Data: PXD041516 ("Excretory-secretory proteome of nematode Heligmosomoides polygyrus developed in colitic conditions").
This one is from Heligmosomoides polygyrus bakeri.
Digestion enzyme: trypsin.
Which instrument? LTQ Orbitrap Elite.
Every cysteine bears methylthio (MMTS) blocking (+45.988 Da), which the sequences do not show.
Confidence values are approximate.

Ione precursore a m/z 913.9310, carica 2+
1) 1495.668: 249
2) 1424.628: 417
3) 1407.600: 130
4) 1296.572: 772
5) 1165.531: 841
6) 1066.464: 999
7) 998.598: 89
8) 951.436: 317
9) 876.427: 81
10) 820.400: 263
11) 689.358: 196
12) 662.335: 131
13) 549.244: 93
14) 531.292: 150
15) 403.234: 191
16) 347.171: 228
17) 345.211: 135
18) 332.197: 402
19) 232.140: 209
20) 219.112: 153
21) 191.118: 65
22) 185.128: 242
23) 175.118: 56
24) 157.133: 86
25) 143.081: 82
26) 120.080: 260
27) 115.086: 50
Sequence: IAFAQMVDMMNTEIGR
Probability: 0.99
Other candidates: n/a
Elemental formula: C77H127N21O24S3
Bond coverage: 11 of 15
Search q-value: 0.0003
From protein: Serine protease K12H4.7 (HPBE_LOCUS12226, A0A3P8CTT8)
Species: Heligmosomoides polygyrus
Neutral mass: 1825.847 Da
Order taken from the database: I1-A2, N11-I14
Peak labels:
| m/z | ion |
|---|---|
| 120.080 | immonium F |
| 157.133 | a2 |
| 175.118 | y1 |
| 185.128 | b2 |
| 191.118 | int. AF-CO |
| 219.112 | int. AF |
| 232.140 | y2 |
| 332.197 | b3 |
| 347.171 | int. FAQ |
| 403.234 | b4 |
| 531.292 | b5 |
| 662.335 | b6 |
| 689.358 | y6 |
| 820.400 | y7 |
| 876.427 | b8 |
| 951.436 | y8 |
| 1066.464 | y9 |
| 1165.531 | y10 |
| 1296.572 | y11 |
| 1407.600 | y12-NH3 |
| 1424.628 | y12 |
| 1495.668 | y13 |